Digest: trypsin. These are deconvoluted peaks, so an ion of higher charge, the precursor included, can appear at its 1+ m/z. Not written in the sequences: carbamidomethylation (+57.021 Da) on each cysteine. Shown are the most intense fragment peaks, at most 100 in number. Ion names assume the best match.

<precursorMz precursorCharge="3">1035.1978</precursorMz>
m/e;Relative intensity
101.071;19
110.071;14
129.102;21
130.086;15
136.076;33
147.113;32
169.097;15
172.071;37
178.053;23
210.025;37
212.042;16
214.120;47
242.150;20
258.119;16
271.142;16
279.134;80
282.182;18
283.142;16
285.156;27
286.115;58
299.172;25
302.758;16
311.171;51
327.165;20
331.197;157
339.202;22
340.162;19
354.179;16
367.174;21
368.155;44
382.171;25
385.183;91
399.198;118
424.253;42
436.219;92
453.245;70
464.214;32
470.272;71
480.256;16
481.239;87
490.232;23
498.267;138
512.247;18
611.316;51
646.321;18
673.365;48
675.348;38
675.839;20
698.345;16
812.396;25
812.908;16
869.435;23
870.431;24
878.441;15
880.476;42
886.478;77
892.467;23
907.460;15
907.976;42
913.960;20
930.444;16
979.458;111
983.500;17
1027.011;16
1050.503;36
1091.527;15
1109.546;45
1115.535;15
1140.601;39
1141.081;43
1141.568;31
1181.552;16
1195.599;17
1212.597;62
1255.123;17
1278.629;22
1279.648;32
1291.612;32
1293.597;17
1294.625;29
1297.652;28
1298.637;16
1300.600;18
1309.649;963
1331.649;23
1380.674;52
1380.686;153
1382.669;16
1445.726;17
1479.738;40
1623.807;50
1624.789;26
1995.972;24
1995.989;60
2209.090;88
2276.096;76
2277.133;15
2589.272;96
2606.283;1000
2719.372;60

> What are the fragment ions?
- 147.113: y1
- 331.197: y3
- 673.365: y6
- 1115.535: y11
- 1212.597: y12
- 1309.649: y13
- 1380.686: y14
- 1479.738: y15
- 1623.807: y17
- 812.396: y17^2
- 1995.989: y21
- 2209.090: y23
- 1140.601: y24^2
- 1255.123: y26^2
- 2606.283: y27
- 2719.372: y28
- 1445.726: y30^2
- 214.120: b2
- 271.142: b3
- 385.183: b4
- 498.267: b5
- 1195.599: b12
- 129.102: y1-H2O
- 130.086: y1-NH3
- 646.321: y13-H2O^2
- 2589.272: y27-NH3
- 367.174: b4-H2O
- 368.155: b4-NH3
- 480.256: b5-H2O
- 481.239: b5-NH3
- 878.441: b9-NH3
- 1091.527: b11-NH3
- 1278.629: b13-H2O
- 1279.648: b13-NH3
- 470.272: a5
- 169.097: internal AP
- 172.071: internal NG
- 242.150: internal ALG
- 283.142: internal PAN
- 285.156: internal GNL
- 286.115: internal NGN
- 327.165: internal PTQ
- 354.179: internal PANA
- 399.198: internal NGNL
- 512.247: internal PTQAN
- 611.316: internal PTQANV
- 101.071: immonium Q

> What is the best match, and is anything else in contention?
VNGNLPTQANVSTALGSVAPPANAADRADPSK
Conf.: 0.99

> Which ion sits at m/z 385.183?
The m/z 385.183 peak is b4, meaning the first 4 residues (VNGN), charge 1+.